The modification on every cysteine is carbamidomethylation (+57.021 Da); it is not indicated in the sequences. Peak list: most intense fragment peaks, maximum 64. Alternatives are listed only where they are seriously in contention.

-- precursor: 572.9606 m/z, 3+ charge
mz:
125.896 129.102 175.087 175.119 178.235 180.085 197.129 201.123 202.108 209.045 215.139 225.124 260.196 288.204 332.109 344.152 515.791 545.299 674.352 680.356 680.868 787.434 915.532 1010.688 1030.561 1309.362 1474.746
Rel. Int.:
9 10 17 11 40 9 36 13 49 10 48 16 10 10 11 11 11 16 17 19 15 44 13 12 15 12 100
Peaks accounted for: 1474.75 = y12 | 215.14 = a2 | 787.43 = y6 | 680.36 = y11^2 | 674.35 = y5 | 545.30 = y4 | 225.12 = b2-H2O | 1030.56 = y8 | 915.53 = y7 | 175.12 = y1 | 332.11 = DTD internal | 288.20 = y2
Best match: EIDTDIDKLEQEIR
Assignment confidence: near certain, 99%
Modified residues: none
Formula: C72H121N19O29
Calculated mass: 1715.8578 Da
Explained intensity: 55%
Bond coverage: 9 of 13
Protein: DnaJ homolog subfamily C member 28 (LOC113499070, A0A7E5W4N7)
Protein's organism: Trichoplusia ni
Order not fixed by the main ion series: E1-I2, T4-I6, Q11-E12

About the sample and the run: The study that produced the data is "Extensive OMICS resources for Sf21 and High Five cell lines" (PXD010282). Species in the dataset: Spodoptera frugiperda and Trichoplusia ni. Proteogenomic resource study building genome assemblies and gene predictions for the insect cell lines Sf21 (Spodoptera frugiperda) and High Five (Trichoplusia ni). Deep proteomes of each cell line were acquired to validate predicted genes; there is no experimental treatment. Recorded for this sample: strain: High Five; material: cells; extract: tryptic peptides, high pH reversed-phase prefractionated; method: MaxQuant Andromeda peak list, HCD FTMS. Cleaved with trypsin. Multiply charged fragments may be listed at their singly charged m/z, since the data were charge-deconvoluted.